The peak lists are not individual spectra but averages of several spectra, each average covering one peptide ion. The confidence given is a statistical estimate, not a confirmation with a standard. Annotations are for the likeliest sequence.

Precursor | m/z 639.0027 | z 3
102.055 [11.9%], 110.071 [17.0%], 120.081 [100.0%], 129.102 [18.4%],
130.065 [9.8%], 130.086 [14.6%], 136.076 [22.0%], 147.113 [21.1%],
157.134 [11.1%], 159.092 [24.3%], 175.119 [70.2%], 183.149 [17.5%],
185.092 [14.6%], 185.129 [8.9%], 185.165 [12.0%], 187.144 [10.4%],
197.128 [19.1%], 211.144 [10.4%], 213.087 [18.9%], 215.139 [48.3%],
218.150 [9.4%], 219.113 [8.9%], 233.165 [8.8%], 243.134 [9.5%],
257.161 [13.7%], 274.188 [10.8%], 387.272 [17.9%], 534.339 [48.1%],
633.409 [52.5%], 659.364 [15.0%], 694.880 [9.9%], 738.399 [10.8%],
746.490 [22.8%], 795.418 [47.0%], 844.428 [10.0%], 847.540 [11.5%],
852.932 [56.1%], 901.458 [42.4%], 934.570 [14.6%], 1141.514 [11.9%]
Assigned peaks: 175.119: y1 +R, 274.188: y2 +V, 387.272: y3 +L, 534.339: y4 +F, 633.409: y5 +V, 746.490: y6 +I, 847.540: y7 +T, 934.570: y8 +S, 852.932: y15²⁺, 901.458: y16²⁺ +P, 211.144: b2 +LP, 257.161: y2-NH3, 183.149: a2, 187.144: int TI-CO, 197.128: int TI-H2O, 215.139: int TI, 120.081: F immonium, 136.076: Y immonium
Best match: LPDNSAPYTSTIVFLVR with a sodium ion in place of a proton (+21.982 Da); the site is not settled
Estimated confidence: firm
Taxon: Escherichia coli

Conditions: Organism of origin: Escherichia coli. These are HCD spectra.